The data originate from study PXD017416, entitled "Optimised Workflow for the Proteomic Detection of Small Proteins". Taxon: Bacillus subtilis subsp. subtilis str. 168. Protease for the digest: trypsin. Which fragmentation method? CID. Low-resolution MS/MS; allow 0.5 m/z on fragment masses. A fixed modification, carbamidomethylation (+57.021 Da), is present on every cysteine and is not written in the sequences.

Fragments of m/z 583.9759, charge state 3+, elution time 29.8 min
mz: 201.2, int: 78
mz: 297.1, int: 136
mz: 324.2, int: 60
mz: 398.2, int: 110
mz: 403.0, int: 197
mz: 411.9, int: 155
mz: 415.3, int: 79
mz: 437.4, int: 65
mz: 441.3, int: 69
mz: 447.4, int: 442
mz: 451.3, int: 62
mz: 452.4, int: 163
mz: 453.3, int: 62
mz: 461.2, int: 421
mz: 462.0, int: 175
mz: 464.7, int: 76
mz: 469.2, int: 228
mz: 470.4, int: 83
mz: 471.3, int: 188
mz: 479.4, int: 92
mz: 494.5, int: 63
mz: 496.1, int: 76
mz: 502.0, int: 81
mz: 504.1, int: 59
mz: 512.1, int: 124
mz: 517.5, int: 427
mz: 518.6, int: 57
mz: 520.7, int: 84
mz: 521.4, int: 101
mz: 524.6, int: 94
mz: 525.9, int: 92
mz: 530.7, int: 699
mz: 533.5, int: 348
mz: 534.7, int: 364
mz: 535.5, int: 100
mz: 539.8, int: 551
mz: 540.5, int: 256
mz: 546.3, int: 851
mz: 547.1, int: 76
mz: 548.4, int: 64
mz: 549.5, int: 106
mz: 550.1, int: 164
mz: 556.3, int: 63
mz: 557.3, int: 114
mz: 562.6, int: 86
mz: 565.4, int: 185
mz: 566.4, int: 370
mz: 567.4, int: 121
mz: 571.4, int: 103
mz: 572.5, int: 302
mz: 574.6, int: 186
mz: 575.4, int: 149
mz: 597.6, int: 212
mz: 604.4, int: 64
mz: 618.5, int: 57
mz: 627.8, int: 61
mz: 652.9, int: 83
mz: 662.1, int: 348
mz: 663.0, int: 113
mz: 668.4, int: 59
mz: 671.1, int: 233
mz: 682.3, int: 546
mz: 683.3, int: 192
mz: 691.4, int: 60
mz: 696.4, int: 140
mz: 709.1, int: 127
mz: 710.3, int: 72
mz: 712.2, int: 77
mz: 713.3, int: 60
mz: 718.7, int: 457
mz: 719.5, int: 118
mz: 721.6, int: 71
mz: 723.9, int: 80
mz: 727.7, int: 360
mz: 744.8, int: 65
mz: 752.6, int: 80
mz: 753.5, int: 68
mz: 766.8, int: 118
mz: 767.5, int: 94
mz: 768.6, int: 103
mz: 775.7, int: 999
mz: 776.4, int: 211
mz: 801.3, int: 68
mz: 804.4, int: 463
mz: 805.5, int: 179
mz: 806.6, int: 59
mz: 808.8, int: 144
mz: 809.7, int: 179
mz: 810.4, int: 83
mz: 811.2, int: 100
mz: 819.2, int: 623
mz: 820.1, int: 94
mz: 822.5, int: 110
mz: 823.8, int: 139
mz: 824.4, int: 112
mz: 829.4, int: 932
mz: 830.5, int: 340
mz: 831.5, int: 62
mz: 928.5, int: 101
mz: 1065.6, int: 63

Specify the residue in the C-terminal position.
Aspartate (D).

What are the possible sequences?
LSNLEKHVFGSKLYD - very high

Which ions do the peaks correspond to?
  775.7 y13^2
  829.4 y7
  546.3 y14^3
  819.2 y14^2
  539.8 b14^3
  682.3 y6
  718.7 y12^2
  517.5 y13^3
  461.2 b8^2
  534.7 b9^2
  727.7 b13^2
  533.5 y9^2
  662.1 y11^2
  830.5 y7 13C
  671.1 b12^2
  597.6 y10^2
  683.3 y6 13C
  452.4 b8-18^2
  411.9 b7^2
  808.8 b14^2
  297.1 y2
  557.3 b5
  822.5 b7
  928.5 y8
  525.9 b9-18^2
  415.3 y7^2
  201.2 b2
  464.7 y8^2
  1065.6 y9
  668.4 b6-17

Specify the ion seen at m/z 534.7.
What appears at m/z 534.7 is b9^2, namely the first 9 residues (LSNLEKHVF), charge 2+.

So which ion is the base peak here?
At m/z 775.7 the ion is y13^2, which denotes the last 13 residues (NLEKHVFGSKLYD), charge 2+.

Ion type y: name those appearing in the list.
y2, y6, y7, y8, y9, y10, y11, y12, y13 and y14.

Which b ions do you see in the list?
b2, b5, b7, b8, b9, b12, b13 and b14.